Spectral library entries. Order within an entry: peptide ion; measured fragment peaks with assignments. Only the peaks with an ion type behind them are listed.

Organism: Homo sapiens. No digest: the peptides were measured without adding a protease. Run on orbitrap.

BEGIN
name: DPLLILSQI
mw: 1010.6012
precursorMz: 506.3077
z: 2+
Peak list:
(132.102 35) y1
(173.128 3) int. LS-CO
(183.113 3) int. LS-H2O
(183.149 13) int. PL-CO
(185.092 13) a2
(198.087 3) int. SQ-H2O
(199.180 17) int. LL-CO
(201.123 3) int. LS
(211.144 22) int. PL
(213.087 16) b2
(216.098 11) int. SQ
(227.175 17) int. LL
(242.150 16) y2-H2O
(243.134 21) y2-NH3
(260.161 2) y2
(298.176 5) a3
(308.161 7) b3-H2O
(324.228 21) int. PLL
(326.171 100) b3
(330.166 12) y3-NH3
(340.260 4) int. LLI
(411.260 14) a4
(421.245 4) b4-H2O
(437.313 7) int. PLLI
(439.255 81) b4
(524.343 5) a5
(552.339 47) b5
(665.421 11) b6
END
Chance of being right: 0.99

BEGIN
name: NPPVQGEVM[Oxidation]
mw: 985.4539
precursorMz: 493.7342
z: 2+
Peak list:
(166.053 100) y1
(201.123 12) y2-CH4SO
(212.103 7) b2
(265.122 20) y2
(309.156 7) b3
(722.346 18) b7
(855.387 20) y8-NH3
END
Chance of being right: 0.99